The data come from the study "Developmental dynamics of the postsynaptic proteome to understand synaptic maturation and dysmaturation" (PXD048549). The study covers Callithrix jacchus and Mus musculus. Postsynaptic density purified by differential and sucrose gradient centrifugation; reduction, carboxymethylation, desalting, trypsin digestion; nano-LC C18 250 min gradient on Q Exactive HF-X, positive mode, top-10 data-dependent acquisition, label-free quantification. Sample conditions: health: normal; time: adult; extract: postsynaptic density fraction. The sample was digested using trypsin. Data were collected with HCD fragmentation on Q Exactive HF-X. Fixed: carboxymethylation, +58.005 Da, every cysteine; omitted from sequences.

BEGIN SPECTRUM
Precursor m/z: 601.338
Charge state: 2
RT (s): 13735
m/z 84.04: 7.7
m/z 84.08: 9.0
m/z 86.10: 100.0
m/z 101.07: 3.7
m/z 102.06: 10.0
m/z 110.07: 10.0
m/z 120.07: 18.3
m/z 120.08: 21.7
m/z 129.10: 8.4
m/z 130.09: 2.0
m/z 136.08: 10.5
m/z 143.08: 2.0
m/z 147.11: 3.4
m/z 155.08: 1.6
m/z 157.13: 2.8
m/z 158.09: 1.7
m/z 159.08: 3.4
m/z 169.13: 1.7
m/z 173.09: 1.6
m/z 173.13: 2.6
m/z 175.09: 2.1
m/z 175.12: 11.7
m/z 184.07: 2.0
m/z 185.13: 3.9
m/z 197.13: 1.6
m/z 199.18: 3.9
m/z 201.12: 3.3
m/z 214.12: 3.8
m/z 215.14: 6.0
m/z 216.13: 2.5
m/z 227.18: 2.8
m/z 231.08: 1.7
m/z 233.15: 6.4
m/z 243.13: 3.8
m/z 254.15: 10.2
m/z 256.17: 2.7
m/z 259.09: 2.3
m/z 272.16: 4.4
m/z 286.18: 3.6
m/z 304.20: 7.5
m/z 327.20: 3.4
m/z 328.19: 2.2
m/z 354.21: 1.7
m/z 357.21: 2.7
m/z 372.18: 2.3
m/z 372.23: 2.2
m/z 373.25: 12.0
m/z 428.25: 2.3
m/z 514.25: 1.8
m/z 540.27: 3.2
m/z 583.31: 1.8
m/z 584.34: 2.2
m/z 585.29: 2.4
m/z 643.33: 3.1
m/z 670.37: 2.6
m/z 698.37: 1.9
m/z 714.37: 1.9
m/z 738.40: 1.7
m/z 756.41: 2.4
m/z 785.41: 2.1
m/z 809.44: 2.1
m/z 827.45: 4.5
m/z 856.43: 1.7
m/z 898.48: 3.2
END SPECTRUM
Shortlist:
#1 ASLLEEIAAALT [99%]
Modifications: none
Chemical formula: C53H92N12O19
Share of listed intensity explained: 62%
Bonds covered: 8 of 11
From protein: Myosin phosphatase Rho interacting protein (MPRIP, A0A5F4VTR4)
Taxon: Callithrix jacchus
Neutral mass: 1200.661 Da
Cleavage: one end was not made by the enzyme
Labelled peaks: imm(E-18) = 84.04, imm(L/I) = 86.10, y1-18 = 102.06, y1 = 120.07, internal AA = 143.08, internal IA-28 = 157.13, b2 = 159.08, internal SL-28 = 173.13, internal IA = 185.13, internal LL-28 = 199.18, internal SL = 201.12, internal AAA = 214.12, y2-18 = 215.14, internal LL = 227.18, y2 = 233.15, internal LE = 243.13, b3-18 = 254.15, internal IAA = 256.17, internal EE = 259.09, b3 = 272.16, y3-18 = 286.18, internal IAAA = 327.20, y4-18 = 357.21, internal LEE = 372.18, y5-18 = 428.25, b6 = 643.33, y7-18 = 670.37, b7-18 = 738.40, b7 = 756.41, b8-18 = 809.44, b8 = 827.45, b9 = 898.48